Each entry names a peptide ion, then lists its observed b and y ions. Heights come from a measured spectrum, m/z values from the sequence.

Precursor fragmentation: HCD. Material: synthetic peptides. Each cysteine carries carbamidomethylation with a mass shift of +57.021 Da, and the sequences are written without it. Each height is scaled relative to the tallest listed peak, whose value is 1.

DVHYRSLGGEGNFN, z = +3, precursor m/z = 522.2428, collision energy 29
133.0608  0.64 y1
215.1026  0.02 b2
280.1292  0.12 y2
352.1616  0.16 b3
379.6826  0.02 b6^2+
436.2247  0.05 b7^2+
464.7354  0.06 b8^2+
493.2462  0.14 b9^2+
515.2249  0.02 b4
557.7675  0.31 b10^2+
586.2782  0.46 b11^2+
643.2996  1.00 b12^2+
671.3260  0.03 b5
716.8339  0.16 b13^2+
758.3580  0.02 b6
871.4421  0.05 b7
928.4636  0.03 b8
985.4850  0.01 b9
1114.5276  0.01 b10
1171.5491  0.07 b11
1285.5920  0.13 b12

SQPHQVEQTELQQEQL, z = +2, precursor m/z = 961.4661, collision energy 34
132.1019  0.25 y1
216.0979  0.62 b2
260.1605  0.51 y2
313.1506  0.06 b3
389.2031  0.09 y3
450.2096  0.41 b4
467.7225  0.06 b8^2+
517.2617  0.10 y4
518.2463  0.19 b9^2+
578.2681  1.00 b5
582.7676  0.24 b10^2+
639.3097  0.05 b11^2+
645.3203  0.05 y5
677.3365  0.96 b6
703.3389  0.09 b12^2+
767.3682  0.06 b13^2+
806.3792  0.62 b7
934.4377  0.55 b8
1035.4854  0.29 b9
1164.5280  0.77 b10
1277.6121  0.56 b11
1405.6707  0.38 b12
1533.7292  0.09 b13
1662.7719  0.05 b14

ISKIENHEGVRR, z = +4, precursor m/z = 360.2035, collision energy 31
175.1190  0.16 y1
244.1586  0.06 y4^2+
251.8087  0.02 y6^3+
308.6799  0.04 y5^2+
329.2183  0.05 b3
370.5319  0.02 y9^3+
377.2094  0.06 y6^2+
413.2302  0.12 y10^3+
434.2308  0.19 y7^2+
442.2408  0.12 y11^3+
487.3099  0.05 y4
498.7521  0.43 y8^2+
555.2941  1.00 y9^2+
616.3525  0.02 y5
619.3416  0.02 y10^2+

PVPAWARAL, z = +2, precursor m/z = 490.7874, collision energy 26
197.1284  0.26 b2
392.7269  1.00 y7^2+
430.2773  0.03 y4
442.2610  0.02 y8^2+
616.3566  0.13 y5
687.3937  0.07 y6
784.4464  0.78 y7

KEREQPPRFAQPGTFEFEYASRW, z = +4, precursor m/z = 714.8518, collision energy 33
205.0972  0.14 y1
341.6690  0.02 y5^2+
361.1983  0.05 y2
414.2459  0.01 b3
448.2303  0.23 y3
456.5775  0.12 b11^3+
479.7245  0.02 y7^2+
507.9355  0.07 b13^3+
511.2805  0.02 b8^2+
519.2674  0.41 y4
541.6181  0.08 b14^3+
543.2885  0.02 b4
590.6409  0.01 b15^3+
620.3333  0.08 b10^2+
633.6551  0.04 b16^3+
682.3307  0.66 y5
684.3625  1.00 b11^2+
725.6921  0.01 b18^3+
732.8890  0.01 b12^2+
761.3997  0.30 b13^2+
811.3734  0.37 y6
811.9235  0.28 b14^2+
884.7700  0.10 b22^3+
885.4577  0.29 b15^2+
949.9790  0.49 b16^2+
958.4418  0.30 y7
1023.5132  0.06 b17^2+
1087.4844  0.10 y8
1088.0345  0.12 b18^2+
1234.5527  0.03 y9

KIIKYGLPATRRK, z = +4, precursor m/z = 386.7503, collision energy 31
147.1128  0.29 y1
242.1863  0.14 b2
243.4890  0.05 y6^3+
303.2139  0.02 y2
316.2036  0.04 y5^2+
354.5453  0.02 y9^3+
355.2704  0.07 b3
364.7299  0.71 y6^2+
397.2437  0.14 y10^3+
421.2720  0.11 y7^2+
434.9384  0.04 y11^3+
449.7827  0.82 y8^2+
472.6330  0.12 y12^3+
483.3653  0.04 b4
531.3143  1.00 y9^2+
595.3618  0.43 y10^2+
651.9039  0.11 y11^2+
728.4526  0.04 y6

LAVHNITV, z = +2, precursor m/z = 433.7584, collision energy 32
110.0706  0.26 Imm-H
118.0863  0.65 y1
185.1284  0.24 b2
219.1339  0.48 y2
268.1530  0.11 b5^2+
292.1635  0.08 y5^2+
375.2189  0.08 b7^2+
421.2558  0.21 b4
535.2987  1.00 b5
583.3198  0.05 y5
648.3828  0.43 b6
682.3882  0.05 y6
749.4304  0.09 b7
753.4254  0.07 y7

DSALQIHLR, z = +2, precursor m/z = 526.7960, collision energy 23
175.1190  0.22 y1
203.0663  0.10 b2
274.1034  0.42 b3
288.2030  0.24 y2
387.1874  0.37 b4
390.2480  0.33 y6^2+
425.2619  0.58 y3
425.7665  0.59 y7^2+
469.2825  0.60 y8^2+
515.2460  0.21 b5
538.3460  0.60 y4
628.3301  0.15 b6
666.4045  1.00 y5
765.3890  0.19 b7
779.4886  0.41 y6
850.5258  0.17 y7
878.4730  0.21 b8

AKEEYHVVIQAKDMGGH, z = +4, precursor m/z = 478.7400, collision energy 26
156.0768  0.04 y1
200.1394  0.03 b2
270.1197  0.01 y3
379.6770  0.05 b6^2+
401.1602  0.02 y4
429.2112  0.02 b7^2+
431.2240  0.02 y12^3+
478.7455  1.00 b8^2+
485.5785  0.05 y13^3+
504.5999  0.01 b13^3+
516.1871  0.05 y5
528.2687  0.06 y10^2+
528.5927  0.01 y14^3+
571.6069  0.21 y15^3+
577.8030  0.05 y11^2+
599.3168  0.01 b10^2+
614.3052  0.04 y16^3+
634.8353  0.01 b11^2+
644.2820  0.01 y6
646.3324  0.01 y12^2+
715.3192  0.02 y7
758.3468  0.02 b6

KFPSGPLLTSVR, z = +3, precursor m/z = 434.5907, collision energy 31
175.1190  0.13 y1
231.6372  0.03 y4^2+
259.1421  0.01 b5^2+
274.1874  0.05 y2
276.1707  0.04 b2
307.6685  0.10 b6^2+
361.2194  0.26 y3
393.2476  0.02 y7^2+
462.2671  1.00 y4
517.2769  0.62 b5
575.3511  0.58 y5
614.3297  0.03 b6
688.4352  0.14 y6
727.4138  0.28 b7
840.4978  0.03 b8
842.5094  0.01 y8
929.5414  0.01 y9

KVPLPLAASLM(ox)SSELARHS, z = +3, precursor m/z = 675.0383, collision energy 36
106.0499  0.10 y1
228.1707  0.34 b2
243.1088  0.28 y2
325.2234  0.10 b3
399.2099  0.17 y3
400.2065  0.07 y7^2+
438.3075  0.10 b4
443.7225  0.03 y8^2+
470.2470  0.21 y4
517.2402  0.10 y9^2+
573.7822  0.03 y10^2+
583.3311  0.24 y5
617.2982  0.07 y11^2+
652.8168  0.10 y12^2+
688.3354  0.31 y13^2+
712.3737  0.17 y6
744.8774  0.10 y14^2+
793.4037  1.00 y15^2+
799.4057  0.21 y7
849.9458  0.07 y16^2+
886.4377  0.38 y8
898.4722  0.24 y17^2+
948.0064  0.03 y18^2+
1033.4731  0.14 y9
1146.5571  0.03 y10
1233.5892  0.10 y11
1304.6263  0.07 y12
1375.6635  0.03 y13

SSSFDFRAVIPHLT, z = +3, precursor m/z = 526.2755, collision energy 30
120.0655  0.33 y1
175.0713  0.84 b2
233.1496  0.17 y2
370.2085  0.16 y3
453.7796  0.06 y8^2+
467.2613  0.82 y4
527.3138  0.66 y9^2+
580.3453  0.11 y5
584.8273  0.53 y10^2+
658.3615  0.49 y11^2+
701.8775  1.00 y12^2+
745.3936  0.22 y13^2+
1110.5579  0.05 b10

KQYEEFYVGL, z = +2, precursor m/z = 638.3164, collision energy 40
132.1019  0.86 y1
189.1234  1.00 y2
257.1608  0.12 b2
288.1918  0.09 y3
420.2242  0.18 b3
549.2667  0.10 b4
678.3093  0.39 b5
825.3777  0.47 b6
988.4411  0.17 b7